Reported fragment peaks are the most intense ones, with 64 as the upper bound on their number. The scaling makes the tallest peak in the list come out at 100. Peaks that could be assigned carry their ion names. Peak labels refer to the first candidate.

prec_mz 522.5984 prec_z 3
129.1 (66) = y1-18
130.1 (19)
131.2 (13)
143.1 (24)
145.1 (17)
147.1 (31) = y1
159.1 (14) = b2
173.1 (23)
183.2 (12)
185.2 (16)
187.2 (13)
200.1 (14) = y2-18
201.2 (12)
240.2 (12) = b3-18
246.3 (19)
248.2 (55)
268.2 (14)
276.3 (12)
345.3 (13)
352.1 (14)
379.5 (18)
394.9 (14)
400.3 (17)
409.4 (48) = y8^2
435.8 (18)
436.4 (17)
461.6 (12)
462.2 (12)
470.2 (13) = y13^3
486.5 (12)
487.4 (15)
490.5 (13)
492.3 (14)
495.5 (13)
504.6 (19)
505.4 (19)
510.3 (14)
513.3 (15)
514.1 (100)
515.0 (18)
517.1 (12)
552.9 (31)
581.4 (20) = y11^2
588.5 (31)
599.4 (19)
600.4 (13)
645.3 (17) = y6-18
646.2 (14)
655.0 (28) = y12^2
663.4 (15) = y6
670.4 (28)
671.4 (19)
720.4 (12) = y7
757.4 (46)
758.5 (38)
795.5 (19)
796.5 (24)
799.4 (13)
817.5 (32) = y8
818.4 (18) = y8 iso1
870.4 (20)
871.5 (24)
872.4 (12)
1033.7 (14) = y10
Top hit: GTVFKTDPGSDDKAK
Certainty: 99%
PTMs: none; Elemental formula: C67H108N18O25; Theoretical neutral mass: 1564.7733 Da; Error: +0.0 ppm; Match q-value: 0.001; Neutral mass: 1564.773 Da

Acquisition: The sample is from Exaiptasia diaphana. Host fraction separated from symbionts by centrifugation, freeze-dried; proteins from metabolite-extraction pellet by filter-aided prep (SDC, reduction, alkylation, trypsin), C18 desalting; nanoLC C18 gradient, Orbitrap Fusion Lumos DDA top-20 HCD, ion-trap MS2. The digest was prepared with trypsin. Fragmentation: HCD; instrument: Orbitrap Fusion Lumos. Low-resolution MS/MS; allow 0.5 m/z on fragment masses.